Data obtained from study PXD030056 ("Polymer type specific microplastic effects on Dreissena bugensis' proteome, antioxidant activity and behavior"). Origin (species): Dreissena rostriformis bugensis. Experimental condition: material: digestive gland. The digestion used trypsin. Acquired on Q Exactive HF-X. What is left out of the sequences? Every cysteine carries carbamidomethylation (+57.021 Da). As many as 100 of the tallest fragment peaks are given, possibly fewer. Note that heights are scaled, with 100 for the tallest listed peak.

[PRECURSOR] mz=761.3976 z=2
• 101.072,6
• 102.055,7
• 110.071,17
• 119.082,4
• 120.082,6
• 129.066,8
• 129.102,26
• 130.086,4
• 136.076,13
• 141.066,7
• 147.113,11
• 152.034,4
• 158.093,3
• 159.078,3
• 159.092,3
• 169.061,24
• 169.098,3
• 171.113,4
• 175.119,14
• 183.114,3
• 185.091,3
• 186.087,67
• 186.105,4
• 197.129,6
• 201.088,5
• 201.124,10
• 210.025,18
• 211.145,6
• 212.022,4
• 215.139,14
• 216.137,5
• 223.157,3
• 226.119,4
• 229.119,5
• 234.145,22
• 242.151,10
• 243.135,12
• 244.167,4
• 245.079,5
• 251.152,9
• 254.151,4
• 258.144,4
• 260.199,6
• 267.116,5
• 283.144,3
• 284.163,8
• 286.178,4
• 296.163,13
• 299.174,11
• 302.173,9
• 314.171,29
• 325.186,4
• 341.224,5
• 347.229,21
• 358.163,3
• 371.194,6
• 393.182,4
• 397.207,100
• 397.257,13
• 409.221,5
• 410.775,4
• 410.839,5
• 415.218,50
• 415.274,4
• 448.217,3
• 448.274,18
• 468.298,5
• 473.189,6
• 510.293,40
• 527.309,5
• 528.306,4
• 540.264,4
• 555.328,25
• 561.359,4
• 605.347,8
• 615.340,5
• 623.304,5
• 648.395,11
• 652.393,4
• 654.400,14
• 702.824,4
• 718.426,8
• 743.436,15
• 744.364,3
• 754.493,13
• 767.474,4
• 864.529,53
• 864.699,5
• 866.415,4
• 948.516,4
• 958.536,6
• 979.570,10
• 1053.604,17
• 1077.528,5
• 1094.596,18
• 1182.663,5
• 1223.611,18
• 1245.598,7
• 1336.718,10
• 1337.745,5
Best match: GQLEDDPIVSAHLK
Probability: 0.99
Calculated monoisotopic mass: 1520.7835 Da; Backbone bonds with an ion: 12 of 13; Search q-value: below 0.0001; Measured neutral mass: 1520.781 Da
Labelled peaks: 101.072 is imm. Q; 102.055 is imm. E; 110.071 is imm. H; 129.102 is y1-H2O; 130.086 is y1-NH3; 147.113 is y1; 158.093 is a2; 169.061 is b2-NH3; 186.087 is b2; 258.144 is int VSA; 260.199 is y2; 299.174 is b3; 358.163 is int LED; 371.194 is int QLE; 397.257 is y3; 409.221 is int SAHL; 468.298 is y4; 473.189 is int LEDD; 555.328 is y5; 605.347 is int PIVSAH; 623.304 is b12-NH3++; 654.400 is y6; 767.474 is y7; 864.529 is y8; 979.570 is y9; 1094.596 is y10; 1223.611 is y11; 1245.598 is b12-NH3; 1336.718 is y12